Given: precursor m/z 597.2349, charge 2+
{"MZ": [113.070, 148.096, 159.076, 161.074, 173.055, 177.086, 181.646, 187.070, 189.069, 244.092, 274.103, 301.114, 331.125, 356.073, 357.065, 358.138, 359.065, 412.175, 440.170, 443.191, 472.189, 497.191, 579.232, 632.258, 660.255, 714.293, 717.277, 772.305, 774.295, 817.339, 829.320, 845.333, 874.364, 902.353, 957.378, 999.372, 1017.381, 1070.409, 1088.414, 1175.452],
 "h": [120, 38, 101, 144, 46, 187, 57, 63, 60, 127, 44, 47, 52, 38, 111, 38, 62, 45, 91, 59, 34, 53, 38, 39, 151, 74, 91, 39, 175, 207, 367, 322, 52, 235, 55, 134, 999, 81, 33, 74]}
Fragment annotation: 177.086 [y2]; 189.069 [b2]; 440.170 [b5]; 497.191 [b6]; 660.255 [b7]; 717.277 [b8]; 774.295 [b9]; 845.333 [b10]; 902.353 [b11]; 1017.381 [b12]; 1088.414 [b13]; 159.076 [y2-H2O]; 274.103 [y3-H2O]; 331.125 [y4-H2O]; 999.372 [b12-H2O]; 1070.409 [b13-H2O]; 161.074 [a2]; 412.175 [a5]; 632.258 [a7]; 817.339 [a10]; 874.364 [a11]; 173.055 [int GD]; 187.070 [int DA]; 244.092 [int AGD]; 301.114 [int GAGD]
Leading candidate: GMGGHGYGGAGDAS, 99%
Chemical formula: C47H68N16O19S
Calculated monoisotopic mass: 1192.4567 Da
Bonds covered: 10 of 13
Organism: Homo sapiens
Residues whose order the peaks leave open: G1-M2, G3-H5

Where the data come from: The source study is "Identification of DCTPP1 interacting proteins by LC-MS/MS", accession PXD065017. Sample species: Homo sapiens. Experimental condition: strain: HTR-8/SVneo; material: cell lysate; treatment: anti-HA immunoprecipitation; extract: anti-HA immunoprecipitate, in-gel tryptic digest. Digestion enzyme: trypsin. Spectrometer: Orbitrap Eclipse. Multiply charged fragments may be listed at their singly charged m/z, since the data were charge-deconvoluted.